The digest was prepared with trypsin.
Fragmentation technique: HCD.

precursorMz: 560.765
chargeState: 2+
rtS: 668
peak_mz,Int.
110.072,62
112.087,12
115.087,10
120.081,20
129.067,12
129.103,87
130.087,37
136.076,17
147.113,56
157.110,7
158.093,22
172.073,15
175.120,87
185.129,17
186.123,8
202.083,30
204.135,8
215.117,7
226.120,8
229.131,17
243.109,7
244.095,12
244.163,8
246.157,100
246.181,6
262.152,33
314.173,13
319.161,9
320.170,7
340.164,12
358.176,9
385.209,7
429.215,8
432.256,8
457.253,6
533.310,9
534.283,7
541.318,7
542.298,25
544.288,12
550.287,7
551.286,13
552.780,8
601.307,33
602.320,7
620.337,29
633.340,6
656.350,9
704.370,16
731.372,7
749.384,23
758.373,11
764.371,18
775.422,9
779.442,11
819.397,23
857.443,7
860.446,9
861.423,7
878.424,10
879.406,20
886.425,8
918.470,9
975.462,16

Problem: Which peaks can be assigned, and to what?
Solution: [(112.09, "imm(R-NH3)"), (129.07, "b2"), (157.11, "y1-H2O"), (158.09, "y1-NH3"), (175.12, "y1"), (215.12, "a3"), (243.11, "b3"), (262.15, "y2"), (432.26, "y4"), (533.31, "y5"), (602.32, "y6-H2O"), (620.34, "y6"), (731.37, "y7-H2O"), (749.38, "y7"), (878.42, "y8")]

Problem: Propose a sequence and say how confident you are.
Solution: GANEESTGISR
Confidence: 0.99